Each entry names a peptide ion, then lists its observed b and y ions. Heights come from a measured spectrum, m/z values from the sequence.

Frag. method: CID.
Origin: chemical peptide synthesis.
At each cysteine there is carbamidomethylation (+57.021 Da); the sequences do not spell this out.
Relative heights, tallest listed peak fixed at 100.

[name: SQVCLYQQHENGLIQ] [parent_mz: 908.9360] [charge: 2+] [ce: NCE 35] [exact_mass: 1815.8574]
1670.796|4 = b14
1601.774|1 = y13
1557.711|25 = b13
1502.706|6 = y12
1444.627|4 = b12
1387.606|9 = b11
1342.675|5 = y11
1273.563|4 = b10
1229.591|14 = y10
1144.520|4 = b9
1066.528|10 = y9
1007.461|6 = b8
938.469|3 = y8
879.403|12 = b7
865.420|9 = y14++
835.901|100 = b14++
810.410|9 = y7
801.391|12 = y13++
779.359|47 = b13++
751.344|6 = b6
694.307|2 = b11++
673.352|32 = y6
637.285|11 = b10++
615.299|2 = y10++
588.281|5 = b5
544.309|4 = y5
475.197|2 = b4
469.738|2 = y8++
430.266|1 = y4
373.245|3 = y3
315.166|3 = b3
260.160|3 = y2

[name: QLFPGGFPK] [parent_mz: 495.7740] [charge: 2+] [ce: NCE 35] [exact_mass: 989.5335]
862.482|1 = y8
844.435|1 = b8
749.398|28 = y7
747.382|2 = b7
602.330|100 = y6
600.314|1 = b6
543.293|1 = b5
505.277|13 = y5
448.255|2 = y4
431.745|1 = y8++
391.234|4 = y3
389.218|10 = b3
375.203|23 = y7++
301.668|57 = y6++
253.142|1 = y5++
244.166|7 = y2
242.150|8 = b2
147.113|1 = y1

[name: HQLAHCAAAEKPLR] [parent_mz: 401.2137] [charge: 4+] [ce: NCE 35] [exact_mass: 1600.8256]
1089.489|1 = b10
1015.535|1 = y9
960.447|1 = b9
889.410|1 = b8
855.505|1 = y8
818.373|1 = b7
784.468|1 = y7
747.336|1 = b6
732.891|1 = y13++
714.364|1 = b13++
713.430|2 = y6
657.822|1 = b12++
642.393|2 = y5
612.319|3 = y11++
609.296|3 = b11++
587.305|4 = b5
576.801|9 = y10++
545.248|53 = b10++
513.351|6 = y4
508.271|46 = y9++
488.930|10 = y13+++
480.727|44 = b9++
476.579|3 = b13+++
450.246|16 = b4
446.243|11 = y12+++
445.208|38 = b8++
438.884|2 = b12+++
428.256|14 = y8++
409.690|13 = b7++
408.549|1 = y11+++
406.533|1 = b11+++
392.737|38 = y7++
385.256|100 = y3
384.870|100 = y10+++
379.209|8 = b3
374.171|10 = b6++
357.219|3 = y6++
339.183|5 = y9+++
321.700|1 = y5++
297.141|1 = b8+++
294.156|11 = b5++
288.203|8 = y2
273.462|1 = b7+++
266.125|5 = b2
262.161|1 = y7+++
257.179|3 = y4++
249.783|1 = b6+++
225.627|1 = b4++
214.803|1 = y5+++
193.132|17 = y3++
190.108|1 = b3++
175.119|6 = y1

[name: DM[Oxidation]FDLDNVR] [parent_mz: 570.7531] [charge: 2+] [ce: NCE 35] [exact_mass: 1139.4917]
966.387|7 = b8
878.437|100 = y7
867.319|4 = b7
753.276|7 = b6
731.368|41 = y6
638.249|15 = b5
616.341|22 = y5
525.165|13 = b4
513.240|7 = y8++
503.257|33 = y4
439.722|1 = y7++
410.138|14 = b3
388.230|11 = y3
366.188|1 = y6++
274.187|6 = y2
263.070|32 = b2
175.119|4 = y1

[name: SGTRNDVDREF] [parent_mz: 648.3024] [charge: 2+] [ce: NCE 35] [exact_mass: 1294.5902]
1130.518|1 = b10
1050.496|2 = y8
1001.476|1 = b9
894.395|12 = y7
845.375|80 = b8
780.352|6 = y6
730.348|12 = b7
665.325|58 = y5
631.279|100 = b6
576.276|5 = y9++
566.257|28 = y4
565.763|24 = b10++
525.752|10 = y8++
516.253|5 = b5
501.242|24 = b9++
451.230|65 = y3
423.191|2 = b8++
402.210|5 = b4
333.166|2 = y5++
316.143|1 = b6++
295.129|1 = y2
246.108|2 = b3